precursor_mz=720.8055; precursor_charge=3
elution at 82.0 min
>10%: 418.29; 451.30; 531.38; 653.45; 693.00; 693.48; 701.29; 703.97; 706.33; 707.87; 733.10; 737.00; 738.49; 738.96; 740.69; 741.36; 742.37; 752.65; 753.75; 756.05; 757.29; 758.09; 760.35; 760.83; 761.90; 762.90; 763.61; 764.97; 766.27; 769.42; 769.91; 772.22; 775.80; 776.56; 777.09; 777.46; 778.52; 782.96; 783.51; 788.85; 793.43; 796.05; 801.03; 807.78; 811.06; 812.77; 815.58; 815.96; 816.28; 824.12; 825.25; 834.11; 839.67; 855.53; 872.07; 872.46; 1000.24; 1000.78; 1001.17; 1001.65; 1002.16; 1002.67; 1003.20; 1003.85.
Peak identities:
m/z 451.30: y1 +K[+304.2071]
m/z 776.56: y4 +PEV
m/z 653.45: y6++ +PK[+304.2071]
m/z 815.58: y9++ +PNL
m/z 872.07: y10++ +I
m/z 418.29: b1 +[+304.2071]-I
m/z 531.38: b2 +I
m/z 742.37: b4 +PN
m/z 693.00: b7++ +LPK[+304.2071]
m/z 741.36: b8++ +P
m/z 855.53: b5 or b10++
Candidates, best first:
* [+304.2071]-IIPNLPK[+304.2071]PEVK[+304.2071] (confident, 99%)
Molecular formula: C83[13C]21H177N17[15N]6O24
Mass error: +3.8 ppm
Matched intensity: 20%
From protein: VWFA domain-containing protein (LOC715292, F6Q2F7)
Observed mass: 2159.395 Da
Stretches of unproven order: P3-N4, P6-K7, E9-V10

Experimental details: The origin of the sample is Macaca mulatta. Sample conditions: run type: fraction series; material: seminal fluid; mixed conditions: pre-THC, moderate THC, heavy THC and post-discontinuation samples plus pooled reference. The protein sample was treated with trypsin for digestion. MS used: Orbitrap Fusion. MS2 resolution: low (0.5 m/z tolerance).